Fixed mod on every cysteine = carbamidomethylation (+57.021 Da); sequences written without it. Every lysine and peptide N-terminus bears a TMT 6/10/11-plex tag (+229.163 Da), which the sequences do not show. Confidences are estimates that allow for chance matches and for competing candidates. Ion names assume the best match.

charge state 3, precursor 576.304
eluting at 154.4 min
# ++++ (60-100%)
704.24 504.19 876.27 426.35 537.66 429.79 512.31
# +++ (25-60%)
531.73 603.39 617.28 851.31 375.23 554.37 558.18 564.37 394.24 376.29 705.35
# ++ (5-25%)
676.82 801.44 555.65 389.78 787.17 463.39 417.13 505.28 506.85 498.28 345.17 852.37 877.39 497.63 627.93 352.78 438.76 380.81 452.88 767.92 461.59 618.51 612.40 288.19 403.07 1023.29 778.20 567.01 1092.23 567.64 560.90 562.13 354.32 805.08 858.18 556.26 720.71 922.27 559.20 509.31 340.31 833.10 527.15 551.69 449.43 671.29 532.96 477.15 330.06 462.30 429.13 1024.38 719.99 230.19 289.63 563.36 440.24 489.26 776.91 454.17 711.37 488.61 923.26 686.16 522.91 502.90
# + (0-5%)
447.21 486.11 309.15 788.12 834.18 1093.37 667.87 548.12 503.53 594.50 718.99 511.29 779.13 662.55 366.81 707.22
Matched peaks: y2 = 288.19 | y3 = 375.23 | y4 = 504.19 | y5 = 617.28 | y6^2+ = 352.78 | y7 = 851.31 | y7^2+ = 426.35 | y8 = 922.27 | y8^2+ = 461.59 | y10^2+ = 560.90 | b2 = 440.24 | b6 = 876.27 | b6^2+ = 438.76 | b8^2+ = 555.65 | b9^2+ = 612.40 | b10^2+ = 676.82 | b11^2+ = 720.71 | b12^2+ = 776.91 | b3-98 = 509.31 | b6-98^2+ = 389.78 | b6-18^2+ = 429.79 | b7-98^2+ = 463.39 | b8-98^2+ = 506.85 | b9-18^2+ = 603.39 | b10-98^2+ = 627.93 | b11-98^2+ = 671.29 | b12-18^2+ = 767.92 | y9^2+ or b7^2+ = 512.31 | b4 or y6 = 704.24 | y9 or b7 = 1023.29 | y4 M+1 = 505.28 | y7 M+1 = 852.37 | b6 M+1 = 877.39 | y8 M+1 = 923.26
Ranking:
  PLS[Phospho]PTAFSLESLR (probable)
  PLSPT[Phospho]AFSLESLR (unlikely)
The doubt is over which residue is modified.
Modified residues: phosphorylation on S3
Matched intensity: 56%
Stretches of unproven order: P1-L2, P4-T5

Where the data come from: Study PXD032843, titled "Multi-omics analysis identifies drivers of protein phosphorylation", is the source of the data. Sampled organism(s): Mus musculus. Sample details: strain: Collaborative Cross strains (mixed in multiplex); material: liver; treatment: fasted 6 hours; extract: Fe-NTA phosphopeptide enrichment; multiplexed samples: male and female mice of 58 Collaborative Cross strains plus pooled reference. Proteins were cut into peptides with trypsin. Method used for fragmentation: CID. Low-resolution MS/MS; allow 0.5 m/z on fragment masses.